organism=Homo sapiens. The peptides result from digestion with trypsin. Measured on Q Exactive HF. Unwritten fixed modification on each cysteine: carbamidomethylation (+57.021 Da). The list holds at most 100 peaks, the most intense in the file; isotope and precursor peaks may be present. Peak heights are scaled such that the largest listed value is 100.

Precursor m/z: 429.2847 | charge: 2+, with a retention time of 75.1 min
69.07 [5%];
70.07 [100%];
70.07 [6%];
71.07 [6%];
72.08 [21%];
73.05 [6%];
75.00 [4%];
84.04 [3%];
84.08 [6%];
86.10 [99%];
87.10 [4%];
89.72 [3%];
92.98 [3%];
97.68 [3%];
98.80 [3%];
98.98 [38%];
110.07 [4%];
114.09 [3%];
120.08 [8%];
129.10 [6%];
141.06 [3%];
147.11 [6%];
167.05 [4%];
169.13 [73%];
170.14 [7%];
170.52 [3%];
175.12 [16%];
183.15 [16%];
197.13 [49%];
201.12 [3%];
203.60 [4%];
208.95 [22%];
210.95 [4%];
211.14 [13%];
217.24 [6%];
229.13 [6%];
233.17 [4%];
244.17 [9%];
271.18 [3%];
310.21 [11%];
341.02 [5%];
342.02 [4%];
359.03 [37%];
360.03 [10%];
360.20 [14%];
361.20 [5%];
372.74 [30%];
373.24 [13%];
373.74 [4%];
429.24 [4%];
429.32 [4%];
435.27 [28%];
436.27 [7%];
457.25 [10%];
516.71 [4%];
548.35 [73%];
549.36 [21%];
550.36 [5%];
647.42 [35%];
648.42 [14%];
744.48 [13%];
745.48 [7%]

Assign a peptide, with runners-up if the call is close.
LPVLLFR
Conf.: 95%

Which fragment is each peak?
175.12 = y(1); 435.27 = y(3); 548.35 = y(4); 647.42 = y(5); 744.48 = y(6); 372.74 = y(6)++; 211.14 = b(2); 310.21 = b(3); 183.15 = a(2); 169.13 = int. PV-CO; 197.13 = int. PV; 70.07 = immonium P; 72.08 = immonium V; 86.10 = immonium L/I; 120.08 = immonium F; 71.07 = immonium P iso1; 87.10 = immonium L/I iso1; 170.14 = int. PV-CO iso1; 373.24 = y(6)++ iso1; 373.74 = y(6)++ iso2; 436.27 = y(3) iso1; 549.36 = y(4) iso1; 550.36 = y(4) iso2; 648.42 = y(5) iso1; 745.48 = y(6) iso1

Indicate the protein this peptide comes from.
C-X-C chemokine receptor type 2 (CXCR2, P25025), residues 178 to 184.

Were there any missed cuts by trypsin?
No, none.